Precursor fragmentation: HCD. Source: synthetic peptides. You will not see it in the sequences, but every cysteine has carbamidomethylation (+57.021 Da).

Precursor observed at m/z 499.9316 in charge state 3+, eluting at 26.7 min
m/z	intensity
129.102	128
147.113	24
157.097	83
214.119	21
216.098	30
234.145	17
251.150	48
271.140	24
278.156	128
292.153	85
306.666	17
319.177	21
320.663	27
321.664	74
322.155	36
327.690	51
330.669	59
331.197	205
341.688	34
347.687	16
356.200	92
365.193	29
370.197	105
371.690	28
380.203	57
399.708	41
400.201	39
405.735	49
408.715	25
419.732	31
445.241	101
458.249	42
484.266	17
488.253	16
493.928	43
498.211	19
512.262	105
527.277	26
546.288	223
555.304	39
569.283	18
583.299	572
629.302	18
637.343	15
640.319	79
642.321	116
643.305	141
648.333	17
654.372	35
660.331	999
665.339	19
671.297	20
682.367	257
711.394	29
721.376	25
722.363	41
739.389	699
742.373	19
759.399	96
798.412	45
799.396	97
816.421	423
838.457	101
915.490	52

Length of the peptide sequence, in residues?
14 residues in total.

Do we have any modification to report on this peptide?
No.

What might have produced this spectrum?
LHNFAVGVNTNPSK
Conf.: 99%

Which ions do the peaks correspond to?
129.102 [y1-H2O+] | 147.113 [y1+] | 157.097 [y3-H2O++] | 214.119 [y4-H2O++] | 216.098 [internal NT] | 234.145 [y2+] | 251.150 [b2+] | 271.140 [internal GVN] | 292.153 [b5++] | 321.664 [y6-H2O++] | 322.155 [y6-NH3++] | 330.669 [y6++] | 331.197 [y3+] | 341.688 [b6++] | 365.193 [b3+] | 370.197 [b7++] | 371.690 [y7-NH3++] | 380.203 [y7++] | 399.708 [y8-H2O++] | 400.201 [y8-NH3++] | 408.715 [y8++] | 419.732 [b8++] | 445.241 [y4+] | 458.249 [y9++] | 484.266 [a4+] | 493.928 [precursor-H2O+++] | 512.262 [b4+] | 527.277 [b10++] | 546.288 [y5+] | 555.304 [a5+] | 583.299 [b5+] | 642.321 [y6-H2O+] | 643.305 [y6-NH3+] | 654.372 [a6+] | 660.331 [y6+] | 665.339 [b6-NH3+] | 682.367 [b6+] | 711.394 [a7+] | 721.376 [b7-H2O+] | 722.363 [b7-NH3+] | 739.389 [b7+] | 742.373 [y7-NH3+] | 759.399 [y7+] | 798.412 [y8-H2O+] | 799.396 [y8-NH3+] | 816.421 [y8+] | 838.457 [b8+] | 915.490 [y9+]